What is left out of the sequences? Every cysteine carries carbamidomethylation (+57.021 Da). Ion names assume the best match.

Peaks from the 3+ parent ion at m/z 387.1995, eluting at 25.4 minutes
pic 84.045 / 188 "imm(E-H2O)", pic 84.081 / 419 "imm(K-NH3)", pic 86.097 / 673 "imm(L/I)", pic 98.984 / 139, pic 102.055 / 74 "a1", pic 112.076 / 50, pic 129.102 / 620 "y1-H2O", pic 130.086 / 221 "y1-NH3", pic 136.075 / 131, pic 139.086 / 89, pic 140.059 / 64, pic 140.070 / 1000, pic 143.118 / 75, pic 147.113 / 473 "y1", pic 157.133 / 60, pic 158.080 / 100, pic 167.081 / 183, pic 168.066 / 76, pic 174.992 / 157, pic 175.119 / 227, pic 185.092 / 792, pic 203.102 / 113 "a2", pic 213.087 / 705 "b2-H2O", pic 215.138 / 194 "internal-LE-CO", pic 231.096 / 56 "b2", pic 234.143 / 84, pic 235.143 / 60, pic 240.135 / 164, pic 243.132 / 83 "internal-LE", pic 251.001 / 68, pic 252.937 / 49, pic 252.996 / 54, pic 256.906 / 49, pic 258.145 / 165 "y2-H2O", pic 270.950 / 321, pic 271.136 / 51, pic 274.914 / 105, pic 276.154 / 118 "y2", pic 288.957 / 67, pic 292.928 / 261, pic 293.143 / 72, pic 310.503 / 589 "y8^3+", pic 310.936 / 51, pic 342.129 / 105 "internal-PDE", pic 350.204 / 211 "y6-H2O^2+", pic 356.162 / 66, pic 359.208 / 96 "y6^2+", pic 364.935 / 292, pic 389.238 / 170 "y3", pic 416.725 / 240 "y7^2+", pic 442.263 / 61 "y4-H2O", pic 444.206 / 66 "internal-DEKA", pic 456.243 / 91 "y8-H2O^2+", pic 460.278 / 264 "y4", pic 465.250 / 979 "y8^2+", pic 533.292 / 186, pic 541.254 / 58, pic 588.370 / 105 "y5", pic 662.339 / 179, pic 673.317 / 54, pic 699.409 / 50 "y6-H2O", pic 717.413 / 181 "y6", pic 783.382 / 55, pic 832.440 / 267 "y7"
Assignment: ETPDEKALEK - 99%
Chemical formula: C49H82N12O20
Theoretical neutral mass: 1158.5768 Da
Precursor mass error: -0.1 ppm
Intensity explained: 58%
Cleavages seen: 8 of 9
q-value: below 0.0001
Precursor neutral mass: 1158.577 Da
Stretches of unproven order: E1-T2

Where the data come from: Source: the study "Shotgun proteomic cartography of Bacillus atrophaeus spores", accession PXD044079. Origin (species): Bacillus atrophaeus ATCC 9372. Recorded for this sample: strain: ATCC 9372; material: spores; extract: SDS-PAGE single band, trypsin digest. The protease used was trypsin. Measured on Q Exactive HF.